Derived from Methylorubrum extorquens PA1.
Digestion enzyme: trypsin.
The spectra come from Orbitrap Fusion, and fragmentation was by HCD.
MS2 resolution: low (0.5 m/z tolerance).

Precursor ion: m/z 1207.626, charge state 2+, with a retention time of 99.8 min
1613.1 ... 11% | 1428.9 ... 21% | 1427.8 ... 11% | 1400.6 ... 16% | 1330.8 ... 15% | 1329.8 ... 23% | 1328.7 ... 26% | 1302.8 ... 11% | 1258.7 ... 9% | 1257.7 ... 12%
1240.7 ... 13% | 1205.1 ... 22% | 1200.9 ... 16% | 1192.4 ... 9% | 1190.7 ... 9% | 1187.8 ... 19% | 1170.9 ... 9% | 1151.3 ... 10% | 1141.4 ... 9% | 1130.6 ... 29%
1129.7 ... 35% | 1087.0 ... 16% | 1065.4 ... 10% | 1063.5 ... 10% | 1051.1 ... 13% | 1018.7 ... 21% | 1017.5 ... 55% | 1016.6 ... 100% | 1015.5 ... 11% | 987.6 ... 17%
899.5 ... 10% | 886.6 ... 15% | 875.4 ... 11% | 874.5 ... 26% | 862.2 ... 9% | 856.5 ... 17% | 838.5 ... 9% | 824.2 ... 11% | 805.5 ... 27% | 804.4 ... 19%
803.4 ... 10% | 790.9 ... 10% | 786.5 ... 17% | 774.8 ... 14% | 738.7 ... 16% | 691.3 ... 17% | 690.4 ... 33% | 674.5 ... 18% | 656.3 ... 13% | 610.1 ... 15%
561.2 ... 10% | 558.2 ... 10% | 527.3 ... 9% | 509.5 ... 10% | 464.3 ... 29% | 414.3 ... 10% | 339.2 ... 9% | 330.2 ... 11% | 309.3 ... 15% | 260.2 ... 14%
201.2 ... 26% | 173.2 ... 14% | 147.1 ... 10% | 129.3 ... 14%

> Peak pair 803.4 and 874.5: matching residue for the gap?
That is a gap of 71.1, so it matches alanine (A) (residue mass 71.0).

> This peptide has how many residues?
23 residues in total.

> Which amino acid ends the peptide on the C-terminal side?
K, that is, lysine.

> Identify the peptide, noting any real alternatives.
SLLESSGEALVAQLPDNPEGFLK (secure)

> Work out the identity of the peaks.
y1 at 147.1; a2 at 173.2; b2 at 201.2; y2 at 260.2; y4 at 464.3; b7-18 at 656.3; b7 at 674.5; y6 at 690.4; y6 isotope at 691.3; b8 at 803.4; y7 at 804.4; b9-18 at 856.5; b9 at 874.5; b9 isotope at 875.4; y17^2 at 899.5; b10 at 987.6; y9 at 1016.6; y9 isotope at 1017.5; y20^2 at 1051.1; y10 at 1129.7; y10 isotope at 1130.6; y11-17 at 1240.7; y11 at 1257.7; y11 isotope at 1258.7; y12 at 1328.7; y12 isotope at 1329.8; y13 at 1427.8

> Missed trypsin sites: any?
It has none.